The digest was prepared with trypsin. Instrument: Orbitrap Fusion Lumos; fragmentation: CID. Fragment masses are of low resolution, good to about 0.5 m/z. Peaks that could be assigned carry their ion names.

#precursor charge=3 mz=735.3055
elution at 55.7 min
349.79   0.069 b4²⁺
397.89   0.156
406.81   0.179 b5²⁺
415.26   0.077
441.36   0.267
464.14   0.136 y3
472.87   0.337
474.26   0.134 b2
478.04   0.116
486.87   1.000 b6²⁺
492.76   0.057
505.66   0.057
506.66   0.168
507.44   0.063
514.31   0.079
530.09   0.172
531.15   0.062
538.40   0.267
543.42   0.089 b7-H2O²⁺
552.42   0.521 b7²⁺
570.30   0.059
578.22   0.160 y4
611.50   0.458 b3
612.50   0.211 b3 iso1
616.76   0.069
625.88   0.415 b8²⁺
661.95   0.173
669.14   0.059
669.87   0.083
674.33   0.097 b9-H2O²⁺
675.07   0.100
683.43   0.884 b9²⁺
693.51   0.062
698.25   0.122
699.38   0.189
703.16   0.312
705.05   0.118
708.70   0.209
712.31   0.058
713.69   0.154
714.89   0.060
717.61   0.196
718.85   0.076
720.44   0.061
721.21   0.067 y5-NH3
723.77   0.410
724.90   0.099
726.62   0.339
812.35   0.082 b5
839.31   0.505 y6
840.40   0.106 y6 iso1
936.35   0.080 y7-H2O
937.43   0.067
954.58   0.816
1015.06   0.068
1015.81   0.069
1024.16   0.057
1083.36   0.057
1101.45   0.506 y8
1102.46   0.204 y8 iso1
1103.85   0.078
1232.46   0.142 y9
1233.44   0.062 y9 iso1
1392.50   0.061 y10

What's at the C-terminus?
Arginine (R).

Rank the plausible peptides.
* [TMT6plex]-PFHSNC[Carbamidomethyl]MFDTC[Carbamidomethyl]NC[Carbamidomethyl]ER	very high, 99%